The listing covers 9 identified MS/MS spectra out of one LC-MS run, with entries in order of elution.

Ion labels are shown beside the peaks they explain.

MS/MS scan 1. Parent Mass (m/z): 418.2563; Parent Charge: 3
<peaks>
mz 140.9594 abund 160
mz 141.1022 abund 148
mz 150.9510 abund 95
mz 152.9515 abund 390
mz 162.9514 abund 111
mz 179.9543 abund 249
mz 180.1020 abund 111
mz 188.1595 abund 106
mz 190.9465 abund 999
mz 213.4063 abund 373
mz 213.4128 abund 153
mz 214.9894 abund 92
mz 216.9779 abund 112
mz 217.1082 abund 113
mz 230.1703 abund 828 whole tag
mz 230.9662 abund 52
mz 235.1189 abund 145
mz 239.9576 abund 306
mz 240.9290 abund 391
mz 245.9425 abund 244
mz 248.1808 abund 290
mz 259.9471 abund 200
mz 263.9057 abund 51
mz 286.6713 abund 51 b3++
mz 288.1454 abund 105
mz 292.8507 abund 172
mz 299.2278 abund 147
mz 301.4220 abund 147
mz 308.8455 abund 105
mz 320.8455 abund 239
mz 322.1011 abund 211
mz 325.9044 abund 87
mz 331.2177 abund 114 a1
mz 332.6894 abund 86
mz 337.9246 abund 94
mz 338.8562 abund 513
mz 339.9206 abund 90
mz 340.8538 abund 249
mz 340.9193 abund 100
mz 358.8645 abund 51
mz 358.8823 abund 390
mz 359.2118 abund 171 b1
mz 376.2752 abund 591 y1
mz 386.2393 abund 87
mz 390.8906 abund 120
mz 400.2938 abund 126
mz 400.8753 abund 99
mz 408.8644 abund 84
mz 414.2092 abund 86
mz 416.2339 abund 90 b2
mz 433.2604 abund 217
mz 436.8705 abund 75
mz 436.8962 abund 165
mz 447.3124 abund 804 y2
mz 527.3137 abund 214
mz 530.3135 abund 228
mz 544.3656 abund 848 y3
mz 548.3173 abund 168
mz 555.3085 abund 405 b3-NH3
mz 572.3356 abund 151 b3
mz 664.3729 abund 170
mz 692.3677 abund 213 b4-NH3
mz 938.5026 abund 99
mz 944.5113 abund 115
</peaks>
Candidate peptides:
1. [TMT6plex]-EGRHPAK[TMT6plex] (confidence 99%)
Molecular formula: C49[13C]8H95N15[15N]2O14 | Precursor error: +1.4 ppm | Order not shown by the fragments: none

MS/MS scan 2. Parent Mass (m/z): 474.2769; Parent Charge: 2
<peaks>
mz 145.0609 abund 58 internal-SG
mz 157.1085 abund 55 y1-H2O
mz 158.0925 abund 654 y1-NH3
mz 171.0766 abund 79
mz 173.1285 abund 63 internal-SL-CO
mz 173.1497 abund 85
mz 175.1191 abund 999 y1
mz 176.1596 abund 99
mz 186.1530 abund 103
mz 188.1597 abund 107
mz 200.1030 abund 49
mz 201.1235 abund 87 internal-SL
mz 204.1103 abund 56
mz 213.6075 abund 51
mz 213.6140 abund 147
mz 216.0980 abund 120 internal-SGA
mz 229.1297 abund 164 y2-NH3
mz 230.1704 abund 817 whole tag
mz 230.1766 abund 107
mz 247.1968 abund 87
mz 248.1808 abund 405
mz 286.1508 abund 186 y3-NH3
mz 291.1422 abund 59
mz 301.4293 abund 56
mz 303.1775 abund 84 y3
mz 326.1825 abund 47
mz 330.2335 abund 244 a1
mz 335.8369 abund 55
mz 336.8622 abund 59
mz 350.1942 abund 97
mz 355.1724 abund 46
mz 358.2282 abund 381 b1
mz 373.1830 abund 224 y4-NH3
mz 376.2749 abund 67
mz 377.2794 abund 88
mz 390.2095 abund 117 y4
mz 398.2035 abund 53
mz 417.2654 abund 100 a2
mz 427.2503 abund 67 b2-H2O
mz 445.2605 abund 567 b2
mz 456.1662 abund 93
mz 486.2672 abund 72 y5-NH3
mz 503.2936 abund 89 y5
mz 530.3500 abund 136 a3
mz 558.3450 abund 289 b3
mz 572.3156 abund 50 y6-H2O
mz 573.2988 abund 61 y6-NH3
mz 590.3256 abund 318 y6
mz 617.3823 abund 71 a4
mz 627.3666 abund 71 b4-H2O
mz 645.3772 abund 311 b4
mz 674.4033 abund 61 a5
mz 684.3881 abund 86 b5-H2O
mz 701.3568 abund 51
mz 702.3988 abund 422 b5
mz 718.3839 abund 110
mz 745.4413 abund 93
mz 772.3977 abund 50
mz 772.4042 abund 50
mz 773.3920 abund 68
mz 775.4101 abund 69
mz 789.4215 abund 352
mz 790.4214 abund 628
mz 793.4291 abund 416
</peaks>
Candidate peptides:
1. [TMT6plex]-QSLSGAR (confidence 99%)
Molecular formula: C36[13C]4H71N12[15N]O13 | Precursor error: -0.7 ppm | Order not shown by the fragments: none

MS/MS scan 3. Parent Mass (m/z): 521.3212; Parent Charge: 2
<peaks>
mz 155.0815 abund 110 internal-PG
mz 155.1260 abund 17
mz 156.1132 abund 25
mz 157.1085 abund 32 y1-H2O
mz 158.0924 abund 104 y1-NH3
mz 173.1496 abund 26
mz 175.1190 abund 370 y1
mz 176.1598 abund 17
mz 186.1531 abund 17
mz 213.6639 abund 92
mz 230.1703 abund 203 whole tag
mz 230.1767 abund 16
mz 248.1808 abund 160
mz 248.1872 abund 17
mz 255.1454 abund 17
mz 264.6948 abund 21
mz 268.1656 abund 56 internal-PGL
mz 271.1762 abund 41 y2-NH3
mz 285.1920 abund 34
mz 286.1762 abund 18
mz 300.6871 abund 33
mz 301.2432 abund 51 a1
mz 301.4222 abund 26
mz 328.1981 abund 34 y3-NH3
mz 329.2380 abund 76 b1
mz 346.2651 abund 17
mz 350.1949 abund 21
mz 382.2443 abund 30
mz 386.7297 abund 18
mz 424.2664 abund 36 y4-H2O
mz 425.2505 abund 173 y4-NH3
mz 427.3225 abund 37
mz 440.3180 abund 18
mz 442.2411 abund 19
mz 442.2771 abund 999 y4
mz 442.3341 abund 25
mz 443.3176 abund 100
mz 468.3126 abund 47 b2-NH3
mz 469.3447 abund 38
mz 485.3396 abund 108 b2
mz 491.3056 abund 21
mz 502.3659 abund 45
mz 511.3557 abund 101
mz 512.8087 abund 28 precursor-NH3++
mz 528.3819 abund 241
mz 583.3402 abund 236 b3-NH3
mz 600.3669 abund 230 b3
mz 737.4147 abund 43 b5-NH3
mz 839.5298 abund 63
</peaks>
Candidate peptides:
1. [TMT6plex]-VRDPGLR (confidence 85%)
Molecular formula: C42[13C]4H81N14[15N]O12 | Precursor error: -1.5 ppm | Order not shown by the fragments: P4-L6

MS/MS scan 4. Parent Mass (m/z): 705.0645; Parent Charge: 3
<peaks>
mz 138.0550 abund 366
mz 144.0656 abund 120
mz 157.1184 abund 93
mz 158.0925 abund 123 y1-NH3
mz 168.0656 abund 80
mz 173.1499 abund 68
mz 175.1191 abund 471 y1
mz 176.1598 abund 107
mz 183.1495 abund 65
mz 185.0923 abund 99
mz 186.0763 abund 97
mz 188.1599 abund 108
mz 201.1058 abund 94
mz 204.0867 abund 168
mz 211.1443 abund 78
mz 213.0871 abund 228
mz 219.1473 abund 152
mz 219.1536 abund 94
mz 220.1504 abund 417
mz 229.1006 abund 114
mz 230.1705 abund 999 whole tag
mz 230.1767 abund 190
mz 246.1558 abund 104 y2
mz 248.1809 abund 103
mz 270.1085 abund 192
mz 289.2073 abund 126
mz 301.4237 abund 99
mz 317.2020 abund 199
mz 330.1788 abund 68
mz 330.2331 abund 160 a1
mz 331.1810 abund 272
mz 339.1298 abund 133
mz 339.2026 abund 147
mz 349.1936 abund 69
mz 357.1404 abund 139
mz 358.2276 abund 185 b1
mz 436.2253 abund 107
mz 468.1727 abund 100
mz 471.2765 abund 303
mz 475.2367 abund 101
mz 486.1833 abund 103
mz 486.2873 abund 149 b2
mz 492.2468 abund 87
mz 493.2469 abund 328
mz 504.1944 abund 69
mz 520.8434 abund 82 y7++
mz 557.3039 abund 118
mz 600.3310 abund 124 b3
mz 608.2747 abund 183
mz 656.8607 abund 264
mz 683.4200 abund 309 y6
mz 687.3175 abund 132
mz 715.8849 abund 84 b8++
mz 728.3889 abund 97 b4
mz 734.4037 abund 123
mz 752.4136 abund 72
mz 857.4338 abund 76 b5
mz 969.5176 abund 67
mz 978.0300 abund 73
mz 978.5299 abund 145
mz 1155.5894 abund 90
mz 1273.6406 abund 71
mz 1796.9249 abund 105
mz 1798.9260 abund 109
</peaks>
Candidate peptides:
1. [TMT6plex]-QQNQESEK[TMT6plex]PLQVAR (confidence 99%)
Molecular formula: C84[13C]8H155N25[15N]2O29 | Precursor error: +1.1 ppm | Order not shown by the fragments: S6-E7, P9-V12

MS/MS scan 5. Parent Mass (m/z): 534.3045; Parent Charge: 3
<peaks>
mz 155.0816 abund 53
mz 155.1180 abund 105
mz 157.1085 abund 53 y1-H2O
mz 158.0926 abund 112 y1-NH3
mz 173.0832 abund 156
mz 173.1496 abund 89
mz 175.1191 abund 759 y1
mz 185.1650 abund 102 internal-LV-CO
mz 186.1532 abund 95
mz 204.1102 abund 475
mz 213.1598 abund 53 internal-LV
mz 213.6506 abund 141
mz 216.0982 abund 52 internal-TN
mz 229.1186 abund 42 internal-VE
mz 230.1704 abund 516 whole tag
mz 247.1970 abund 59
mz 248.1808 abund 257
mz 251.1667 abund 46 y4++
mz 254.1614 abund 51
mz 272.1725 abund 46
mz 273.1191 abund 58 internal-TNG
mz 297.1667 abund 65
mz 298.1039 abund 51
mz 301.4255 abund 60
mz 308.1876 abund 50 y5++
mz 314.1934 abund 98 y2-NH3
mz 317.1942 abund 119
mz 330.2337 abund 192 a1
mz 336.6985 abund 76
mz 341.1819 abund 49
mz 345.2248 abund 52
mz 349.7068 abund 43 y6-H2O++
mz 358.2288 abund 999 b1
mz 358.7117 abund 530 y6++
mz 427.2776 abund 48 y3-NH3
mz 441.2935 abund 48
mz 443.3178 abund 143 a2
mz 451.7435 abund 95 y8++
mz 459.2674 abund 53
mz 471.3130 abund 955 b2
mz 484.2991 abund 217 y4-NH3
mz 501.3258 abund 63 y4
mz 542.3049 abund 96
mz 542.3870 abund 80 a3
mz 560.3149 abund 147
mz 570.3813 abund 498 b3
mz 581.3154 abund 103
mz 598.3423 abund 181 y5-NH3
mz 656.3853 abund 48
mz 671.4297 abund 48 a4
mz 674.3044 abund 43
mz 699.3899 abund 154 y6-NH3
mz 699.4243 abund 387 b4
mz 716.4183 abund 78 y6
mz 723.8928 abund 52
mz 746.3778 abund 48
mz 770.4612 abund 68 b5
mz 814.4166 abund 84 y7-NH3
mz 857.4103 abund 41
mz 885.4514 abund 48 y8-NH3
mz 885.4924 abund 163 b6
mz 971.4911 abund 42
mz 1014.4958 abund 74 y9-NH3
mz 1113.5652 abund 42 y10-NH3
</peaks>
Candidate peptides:
1. [TMT6plex]-QLVEADTNGLRR (confidence 99%)
Molecular formula: C64[13C]4H118N21[15N]O22 | Precursor error: +1.3 ppm | Order not shown by the fragments: G9-R11

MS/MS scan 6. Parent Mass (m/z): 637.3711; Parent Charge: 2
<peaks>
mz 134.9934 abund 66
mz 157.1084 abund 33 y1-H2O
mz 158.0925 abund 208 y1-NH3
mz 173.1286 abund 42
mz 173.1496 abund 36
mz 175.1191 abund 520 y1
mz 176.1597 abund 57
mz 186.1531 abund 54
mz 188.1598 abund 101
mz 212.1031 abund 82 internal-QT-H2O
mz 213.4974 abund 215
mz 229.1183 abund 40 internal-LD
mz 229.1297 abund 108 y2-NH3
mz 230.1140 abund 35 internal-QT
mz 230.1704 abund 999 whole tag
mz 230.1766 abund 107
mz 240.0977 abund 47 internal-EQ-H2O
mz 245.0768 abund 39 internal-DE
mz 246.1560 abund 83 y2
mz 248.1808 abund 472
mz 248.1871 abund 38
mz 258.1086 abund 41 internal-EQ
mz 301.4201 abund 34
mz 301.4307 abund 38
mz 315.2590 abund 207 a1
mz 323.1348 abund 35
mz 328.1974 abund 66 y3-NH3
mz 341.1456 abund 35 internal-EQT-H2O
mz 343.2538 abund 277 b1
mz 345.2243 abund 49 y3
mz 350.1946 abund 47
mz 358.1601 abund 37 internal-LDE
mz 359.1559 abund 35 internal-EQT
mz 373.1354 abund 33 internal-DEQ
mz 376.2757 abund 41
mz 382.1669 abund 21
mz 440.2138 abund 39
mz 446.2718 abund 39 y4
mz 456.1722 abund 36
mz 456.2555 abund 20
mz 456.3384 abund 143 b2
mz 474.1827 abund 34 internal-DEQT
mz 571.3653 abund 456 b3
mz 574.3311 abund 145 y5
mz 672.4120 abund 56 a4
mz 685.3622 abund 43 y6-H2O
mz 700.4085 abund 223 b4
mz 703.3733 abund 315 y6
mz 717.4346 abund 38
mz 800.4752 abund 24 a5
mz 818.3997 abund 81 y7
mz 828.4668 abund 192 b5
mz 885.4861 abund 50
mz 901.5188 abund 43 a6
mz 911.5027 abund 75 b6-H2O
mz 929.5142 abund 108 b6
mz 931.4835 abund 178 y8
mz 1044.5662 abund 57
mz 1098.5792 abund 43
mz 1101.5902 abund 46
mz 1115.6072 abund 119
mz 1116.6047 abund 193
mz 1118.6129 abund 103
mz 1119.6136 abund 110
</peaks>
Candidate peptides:
1. [TMT6plex]-ILDEQTVAR (confidence 99%)
Molecular formula: C52[13C]4H97N14[15N]O18 | Precursor error: +2.8 ppm | Order not shown by the fragments: none

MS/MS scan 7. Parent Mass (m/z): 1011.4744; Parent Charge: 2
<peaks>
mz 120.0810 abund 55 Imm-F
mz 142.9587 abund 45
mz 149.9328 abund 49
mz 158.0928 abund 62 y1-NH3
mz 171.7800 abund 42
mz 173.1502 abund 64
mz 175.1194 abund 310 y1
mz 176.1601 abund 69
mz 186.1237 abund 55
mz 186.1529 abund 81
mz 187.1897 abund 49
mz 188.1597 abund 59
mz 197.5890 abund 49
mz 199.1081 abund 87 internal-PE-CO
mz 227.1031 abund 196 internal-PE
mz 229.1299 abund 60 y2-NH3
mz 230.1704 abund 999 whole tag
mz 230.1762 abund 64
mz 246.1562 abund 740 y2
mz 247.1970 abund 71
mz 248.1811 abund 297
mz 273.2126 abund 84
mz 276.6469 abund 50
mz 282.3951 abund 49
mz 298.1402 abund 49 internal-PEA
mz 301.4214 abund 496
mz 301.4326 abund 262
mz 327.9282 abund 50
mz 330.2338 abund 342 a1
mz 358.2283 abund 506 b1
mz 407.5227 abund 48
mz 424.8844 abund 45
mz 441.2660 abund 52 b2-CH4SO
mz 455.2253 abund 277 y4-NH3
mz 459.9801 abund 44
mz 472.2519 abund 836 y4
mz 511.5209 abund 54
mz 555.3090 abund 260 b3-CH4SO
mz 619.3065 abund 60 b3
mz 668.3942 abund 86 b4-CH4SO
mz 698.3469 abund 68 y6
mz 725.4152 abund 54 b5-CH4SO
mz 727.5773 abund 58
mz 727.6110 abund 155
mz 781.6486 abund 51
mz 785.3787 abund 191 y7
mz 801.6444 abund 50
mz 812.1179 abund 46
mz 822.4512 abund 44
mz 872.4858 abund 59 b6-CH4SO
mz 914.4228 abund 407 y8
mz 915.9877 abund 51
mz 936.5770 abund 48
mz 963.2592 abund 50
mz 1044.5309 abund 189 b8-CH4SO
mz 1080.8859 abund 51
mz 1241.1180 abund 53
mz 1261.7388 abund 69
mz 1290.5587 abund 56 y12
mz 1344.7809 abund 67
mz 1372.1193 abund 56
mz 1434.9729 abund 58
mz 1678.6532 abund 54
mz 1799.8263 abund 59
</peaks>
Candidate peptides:
1. [TMT6plex]-QM[Oxidation]NLGFGDESPEPEAR (confidence 99%)
Molecular formula: C82[13C]4H133N22[15N]O31S | Precursor error: -1.0 ppm | Order not shown by the fragments: M2-N3, G5-D8, P11-E12, P13-E14

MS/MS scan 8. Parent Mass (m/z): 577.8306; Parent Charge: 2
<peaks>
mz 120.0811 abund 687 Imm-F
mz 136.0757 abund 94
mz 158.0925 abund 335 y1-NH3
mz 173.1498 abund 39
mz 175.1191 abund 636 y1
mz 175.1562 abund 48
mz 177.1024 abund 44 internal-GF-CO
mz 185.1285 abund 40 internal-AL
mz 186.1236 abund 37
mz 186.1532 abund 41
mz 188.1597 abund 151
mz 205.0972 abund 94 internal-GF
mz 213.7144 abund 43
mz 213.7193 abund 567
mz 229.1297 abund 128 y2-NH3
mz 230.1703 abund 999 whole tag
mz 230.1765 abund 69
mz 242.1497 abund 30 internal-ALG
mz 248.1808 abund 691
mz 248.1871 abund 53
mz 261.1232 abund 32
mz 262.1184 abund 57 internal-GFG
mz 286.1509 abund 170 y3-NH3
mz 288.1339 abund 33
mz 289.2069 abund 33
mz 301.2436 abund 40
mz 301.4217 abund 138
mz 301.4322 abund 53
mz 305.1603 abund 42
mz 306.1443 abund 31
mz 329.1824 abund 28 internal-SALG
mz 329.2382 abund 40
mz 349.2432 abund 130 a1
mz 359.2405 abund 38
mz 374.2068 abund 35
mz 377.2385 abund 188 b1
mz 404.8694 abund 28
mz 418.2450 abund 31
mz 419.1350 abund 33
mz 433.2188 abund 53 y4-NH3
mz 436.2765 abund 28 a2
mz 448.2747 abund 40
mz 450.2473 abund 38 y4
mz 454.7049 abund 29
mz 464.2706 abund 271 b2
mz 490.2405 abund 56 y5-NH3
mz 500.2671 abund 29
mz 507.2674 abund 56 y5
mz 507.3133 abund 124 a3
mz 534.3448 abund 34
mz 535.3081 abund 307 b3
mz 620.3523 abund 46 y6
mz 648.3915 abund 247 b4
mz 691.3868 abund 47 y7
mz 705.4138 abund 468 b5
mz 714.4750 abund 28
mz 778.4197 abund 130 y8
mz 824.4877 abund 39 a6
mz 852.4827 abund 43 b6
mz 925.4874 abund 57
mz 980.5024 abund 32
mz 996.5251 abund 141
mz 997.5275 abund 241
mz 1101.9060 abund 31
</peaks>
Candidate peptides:
1. [TMT6plex]-FSALGFGAR (confidence 99%)
Molecular formula: C51[13C]4H84N13[15N]O13 | Precursor error: +1.7 ppm | Order not shown by the fragments: G7-A8

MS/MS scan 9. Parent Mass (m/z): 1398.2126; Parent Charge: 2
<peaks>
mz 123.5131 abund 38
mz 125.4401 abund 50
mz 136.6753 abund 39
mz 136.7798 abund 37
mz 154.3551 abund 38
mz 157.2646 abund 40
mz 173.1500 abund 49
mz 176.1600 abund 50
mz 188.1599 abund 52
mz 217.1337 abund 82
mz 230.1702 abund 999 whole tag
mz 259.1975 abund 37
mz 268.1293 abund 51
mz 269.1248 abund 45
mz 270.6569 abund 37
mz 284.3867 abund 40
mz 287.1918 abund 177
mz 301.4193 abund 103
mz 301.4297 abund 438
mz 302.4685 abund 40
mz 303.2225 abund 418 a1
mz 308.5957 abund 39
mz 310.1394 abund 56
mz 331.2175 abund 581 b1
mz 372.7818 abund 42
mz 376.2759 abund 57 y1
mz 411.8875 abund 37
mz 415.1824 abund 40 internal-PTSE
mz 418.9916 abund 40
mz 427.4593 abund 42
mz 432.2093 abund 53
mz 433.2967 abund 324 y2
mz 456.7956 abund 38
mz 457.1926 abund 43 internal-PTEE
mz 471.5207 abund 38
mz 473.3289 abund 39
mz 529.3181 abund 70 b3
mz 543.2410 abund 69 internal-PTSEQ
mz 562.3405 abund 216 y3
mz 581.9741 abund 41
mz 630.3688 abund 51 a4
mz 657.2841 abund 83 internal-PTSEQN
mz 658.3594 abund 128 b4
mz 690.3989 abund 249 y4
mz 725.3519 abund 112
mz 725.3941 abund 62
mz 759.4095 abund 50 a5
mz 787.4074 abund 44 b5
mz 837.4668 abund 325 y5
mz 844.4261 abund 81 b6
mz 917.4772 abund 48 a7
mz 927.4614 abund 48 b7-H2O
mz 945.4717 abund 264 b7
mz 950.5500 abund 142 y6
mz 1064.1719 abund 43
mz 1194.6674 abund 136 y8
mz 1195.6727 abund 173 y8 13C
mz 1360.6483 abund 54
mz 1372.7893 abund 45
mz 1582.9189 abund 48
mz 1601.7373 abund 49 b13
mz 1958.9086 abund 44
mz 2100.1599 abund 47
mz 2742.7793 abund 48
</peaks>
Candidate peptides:
1. [TMT6plex]-TPTEEGTPTSEQNPFLFQEGK[TMT6plex] (confidence 99%)
Molecular formula: C118[13C]8H193N27[15N]2O42 | Precursor error: +1.4 ppm | Order not shown by the fragments: P2-T3, P8-N13, P14-F15

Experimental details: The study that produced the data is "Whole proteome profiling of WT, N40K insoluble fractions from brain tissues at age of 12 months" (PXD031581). The sample is from Mus musculus. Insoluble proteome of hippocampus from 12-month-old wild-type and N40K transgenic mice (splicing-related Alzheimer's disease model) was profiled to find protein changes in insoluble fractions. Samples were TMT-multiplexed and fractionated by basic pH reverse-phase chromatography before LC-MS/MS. Conditions of this sample: run type: fraction series; material: hippocampus; time: 12 months of age; extract: RIPA-insoluble fraction (8 M urea, 2% SDS); tmt mix: wild type and N40K transgenic; fraction: 36. The digesting enzyme was trypsin. Mass spectrometer Q Exactive HF, fragmentation HCD.